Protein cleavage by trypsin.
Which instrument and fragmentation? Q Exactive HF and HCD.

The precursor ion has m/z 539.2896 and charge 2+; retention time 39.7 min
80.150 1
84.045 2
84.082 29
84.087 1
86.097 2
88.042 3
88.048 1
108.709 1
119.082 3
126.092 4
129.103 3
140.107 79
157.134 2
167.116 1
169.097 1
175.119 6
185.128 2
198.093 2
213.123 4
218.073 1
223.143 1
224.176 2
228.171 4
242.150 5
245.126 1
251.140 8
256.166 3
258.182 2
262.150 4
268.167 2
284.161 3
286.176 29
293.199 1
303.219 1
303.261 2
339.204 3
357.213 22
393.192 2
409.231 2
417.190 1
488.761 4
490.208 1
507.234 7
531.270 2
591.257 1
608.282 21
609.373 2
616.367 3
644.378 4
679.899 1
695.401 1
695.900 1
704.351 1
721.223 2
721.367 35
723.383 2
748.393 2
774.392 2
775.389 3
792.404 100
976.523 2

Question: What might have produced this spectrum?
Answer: TK(+56.03)ALTNMSR (confidence 90%)

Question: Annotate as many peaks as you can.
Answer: 792.40 = y7+, 721.37 = y6+, 286.18 = b2+, 357.21 = b3+, 608.28 = y5+, 507.23 = y4+, 175.12 = y1+, 262.15 = y2+, 228.17 = internal K(+56.03)A-CO, 256.17 = internal K(+56.03)A, 339.20 = b3-H2O+, 268.17 = b2-H2O+, 393.19 = y3+, 157.13 = internal AL-CO, 976.52 = y8+, 185.13 = internal AL, 774.39 = y7-H2O+, 258.18 = a2+, 86.10 = imm(L/I), 245.13 = y2-NH3+, 591.26 = y5-NH3+, 490.21 = y4-NH3+

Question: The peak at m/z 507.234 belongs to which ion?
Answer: m/z 507.234 corresponds to y4+, i.e. the last 4 residues (NMSR), charge 1+.